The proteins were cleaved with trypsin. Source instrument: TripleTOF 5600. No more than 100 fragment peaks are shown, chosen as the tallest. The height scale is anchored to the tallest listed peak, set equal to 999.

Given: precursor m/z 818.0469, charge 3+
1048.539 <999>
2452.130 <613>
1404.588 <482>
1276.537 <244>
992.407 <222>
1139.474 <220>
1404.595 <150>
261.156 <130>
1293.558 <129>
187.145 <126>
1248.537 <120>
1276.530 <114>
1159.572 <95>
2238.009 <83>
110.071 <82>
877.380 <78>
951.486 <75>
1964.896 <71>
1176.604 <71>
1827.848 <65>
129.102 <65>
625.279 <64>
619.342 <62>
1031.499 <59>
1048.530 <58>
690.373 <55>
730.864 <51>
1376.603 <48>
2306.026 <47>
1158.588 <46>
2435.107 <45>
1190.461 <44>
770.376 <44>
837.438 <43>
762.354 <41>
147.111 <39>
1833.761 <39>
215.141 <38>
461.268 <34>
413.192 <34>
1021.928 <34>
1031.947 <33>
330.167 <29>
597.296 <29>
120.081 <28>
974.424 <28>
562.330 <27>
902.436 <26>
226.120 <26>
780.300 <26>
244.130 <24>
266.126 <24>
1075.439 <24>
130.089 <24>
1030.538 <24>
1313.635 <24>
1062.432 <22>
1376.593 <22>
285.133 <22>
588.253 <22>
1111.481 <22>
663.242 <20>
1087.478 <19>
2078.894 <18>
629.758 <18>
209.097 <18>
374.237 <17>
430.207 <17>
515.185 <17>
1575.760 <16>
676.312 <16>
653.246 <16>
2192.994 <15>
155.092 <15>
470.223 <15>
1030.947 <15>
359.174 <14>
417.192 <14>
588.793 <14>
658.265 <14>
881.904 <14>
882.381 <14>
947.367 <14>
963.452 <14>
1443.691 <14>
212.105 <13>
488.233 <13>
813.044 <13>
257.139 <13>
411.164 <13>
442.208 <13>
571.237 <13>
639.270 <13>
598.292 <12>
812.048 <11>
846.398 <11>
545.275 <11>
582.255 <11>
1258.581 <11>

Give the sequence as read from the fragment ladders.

The 3+ precursor ion, m/z 818.0469, has neutral mass 2451.119 Da.

y series from the C-terminal end, starting value H2O + H+ (19.018):
y1 147.111: +128.093 = K
y2 261.156: +114.045 = N
y3 374.237: +113.081 = L/I
y4 461.268: +87.031 = S
y5 562.330: +101.062 = T
y6 619.342: +57.012 = G
y7 690.373: +71.031 = A
y8 837.438: +147.065 = F
y9 951.486: +114.048 = N
y10 1048.539: +97.053 = P
y11 1176.604: +128.065 = Q
y? 1575.760: +399.156 = unidentified residues
y? 1827.848: +252.088 = a gap that may be D + H (this step gives no order)
y? 1964.896: +137.048 = H
y? 2238.009: +273.113 = a gap that may be C(+57.02) + L/I, or S + W (this step gives no order)
How far from the last y ion to MH+? 214.12 = a gap that may be L/I + T (this step gives no order)

For the b series, read from the N-terminus and start from a proton (1.007):
b2 215.141: +214.134 = a gap that may be L/I + T (this step gives no order)
b3 330.167: +115.026 = D
b4 417.192: +87.025 = S
b5 488.233: +71.041 = A
b7 762.354: +274.121 = a mass that would fit H + H
b8 877.380: +115.026 = D
b9 992.407: +115.027 = D
b10 1139.474: +147.067 = F
b11 1276.537: +137.063 = H
b12 1404.595: +128.058 = Q
b? 2078.894: +674.299 = unidentified residues
b? 2306.026: +227.132 = a gap that may be A + R, or L/I + N, or Q + V (this step gives no order)
Step from the final b ion to the whole peptide (MH+ - H2O): 128.09 = K

From b 762.354, y 1827.848 and the neutral mass: 137.07 = H

Sequence with mass gaps: [214.134 Da]DSAHHDDFHQPNFAGTSLNK. L stands for leucine or isoleucine, which have the same mass.

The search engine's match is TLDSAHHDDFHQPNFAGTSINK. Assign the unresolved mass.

214.134 Da is TL, whose residues add up to 214.132.
Whole peptide: calculated 2451.120 Da, measured 2451.119.

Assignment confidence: very strong
Fragment assignments: y(1)+ = 147.111, y(2)+ = 261.156, y(3)+ = 374.237, y(4)+ = 461.268, y(5)+ = 562.330, y(6)+ = 619.342, y(7)+ = 690.373, y(8)+ = 837.438, y(9)+ = 951.486, y(10)+ = 1048.539, y(11)+ = 1176.604, y(11)++ = 588.793, y(12)+ = 1313.635, y(13)++ = 730.864, y(14)+ = 1575.760, y(16)+ = 1827.848, y(17)+ = 1964.896, y(20)+ = 2238.009, b(2)+ = 215.141, b(3)+ = 330.167, b(4)+ = 417.192, b(5)+ = 488.233, b(7)+ = 762.354, b(8)+ = 877.380, b(9)+ = 992.407, b(10)+ = 1139.474, b(11)+ = 1276.537, b(12)+ = 1404.595, b(16)+ = 1833.761, b(19)+ = 2078.894, b(21)+ = 2306.026, y(1)-H2O+ = 129.102, y(2)-NH3+ = 244.130, y(10)-H2O+ = 1030.538, y(10)-NH3+ = 1031.499, y(11)-H2O+ = 1158.588, y(11)-NH3+ = 1159.572, y(13)-NH3+ = 1443.691, y(17)-NH3++ = 974.424, b(5)-H2O+ = 470.223, b(11)-H2O++ = 629.758, b(19)-H2O++ = 1030.947, b(20)-H2O++ = 1087.478, a(2)+ = 187.145, a(10)+ = 1111.481, a(11)+ = 1248.537, a(12)+ = 1376.593, parent-H2O+++ = 812.048, parent+ = 2452.130, int(QP) = 226.120, int(FH-CO) = 257.139, int(HQ) = 266.126, int(FH) = 285.133, int(PNF) = 359.174, int(DSAH) = 411.164, int(FHQ) = 413.192, int(PNFA) = 430.207, int(HDDF) = 515.185, Imm-H = 110.071, Imm-F = 120.081